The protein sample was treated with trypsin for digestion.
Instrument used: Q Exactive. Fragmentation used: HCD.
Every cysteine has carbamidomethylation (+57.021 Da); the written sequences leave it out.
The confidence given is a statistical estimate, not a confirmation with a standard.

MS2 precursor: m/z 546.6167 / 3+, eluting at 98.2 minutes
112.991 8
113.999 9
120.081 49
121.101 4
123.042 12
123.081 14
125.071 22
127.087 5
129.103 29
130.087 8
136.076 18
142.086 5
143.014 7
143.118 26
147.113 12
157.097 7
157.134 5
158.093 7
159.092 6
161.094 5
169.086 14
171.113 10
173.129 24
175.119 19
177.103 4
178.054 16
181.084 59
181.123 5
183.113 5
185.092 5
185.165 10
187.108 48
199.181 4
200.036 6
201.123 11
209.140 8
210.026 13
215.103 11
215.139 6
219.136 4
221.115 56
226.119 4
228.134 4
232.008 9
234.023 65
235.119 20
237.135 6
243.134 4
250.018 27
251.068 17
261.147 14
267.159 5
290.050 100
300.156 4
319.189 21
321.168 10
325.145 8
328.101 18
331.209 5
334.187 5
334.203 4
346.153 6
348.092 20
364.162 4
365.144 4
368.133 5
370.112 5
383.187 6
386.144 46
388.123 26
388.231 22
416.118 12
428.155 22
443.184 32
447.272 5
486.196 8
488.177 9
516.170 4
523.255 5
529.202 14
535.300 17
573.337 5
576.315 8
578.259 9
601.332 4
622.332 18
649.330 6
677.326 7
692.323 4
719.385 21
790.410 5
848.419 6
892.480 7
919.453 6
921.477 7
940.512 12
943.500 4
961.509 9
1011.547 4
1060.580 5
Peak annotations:
F immonium: 120.08
a2: 187.11
y4: 388.23
y7: 719.39
y1: 175.12
y6: 622.33
y5: 535.30
b2: 215.10
y9: 961.51
b5: 578.26
b6: 677.33
y1-NH3: 158.09
y8: 848.42
a6: 649.33
b8: 919.45
b7: 790.41
y3: 331.21
y10: 1060.58
y9-H2O: 943.50
Best match: DVEPHVIEPSFGVGR, confident, 99%
PTMs: none
Calculated monoisotopic mass: 1636.8209 Da
Precursor error: +4.5 ppm
Intensity explained: 20%
Backbone bonds with an ion: 10 of 14
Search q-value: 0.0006